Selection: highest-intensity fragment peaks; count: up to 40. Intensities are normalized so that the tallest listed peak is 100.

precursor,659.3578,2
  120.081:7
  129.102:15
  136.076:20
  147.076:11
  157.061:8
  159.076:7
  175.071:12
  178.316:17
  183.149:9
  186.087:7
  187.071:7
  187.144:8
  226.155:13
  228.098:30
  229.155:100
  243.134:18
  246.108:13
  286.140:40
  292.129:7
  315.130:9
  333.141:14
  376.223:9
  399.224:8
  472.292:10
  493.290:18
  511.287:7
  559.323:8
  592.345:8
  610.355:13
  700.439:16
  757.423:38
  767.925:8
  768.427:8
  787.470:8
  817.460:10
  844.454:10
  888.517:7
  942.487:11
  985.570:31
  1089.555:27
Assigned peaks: 229.155 y2 +PL, 376.223 y3 +F, 700.439 y6 +PKV, 787.470 y7 +S, 888.517 y8 +T, 985.570 y9 +P, 493.290 y9²⁺, 175.071 b2 +SS, 246.108 b3 +A, 333.141 b4 +S, 942.487 b10, 1089.555 b11 +F, 157.061 b2-H2O, 228.098 b3-H2O, 315.130 b4-H2O, 147.076 a2, 159.076 SA internal, 226.155 PK internal, 286.140 SPT internal, 472.292 PKVF internal, 511.287 PTSPK internal, 610.355 PTSPKV internal, 120.081 F immonium
Possible identities:
#1 SSASPTSPKVFPL | near certain
Mods: none
Chemical formula: C60H96N14O19
Calculated monoisotopic mass: 1316.6976 Da
Error: +2.6 ppm
Intensity explained: 67%
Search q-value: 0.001
Protein: Immunoglobulin alpha-2 heavy chain (P0DOX2)
Organism: Homo sapiens
Observed mass: 1316.701 Da
Order not shown by the fragments: P8-V10, P12-L13

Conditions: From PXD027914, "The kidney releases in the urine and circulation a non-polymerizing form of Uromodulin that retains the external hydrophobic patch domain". The analysed material came from Homo sapiens. Enzyme: chymotrypsin. Dissociation method: HCD.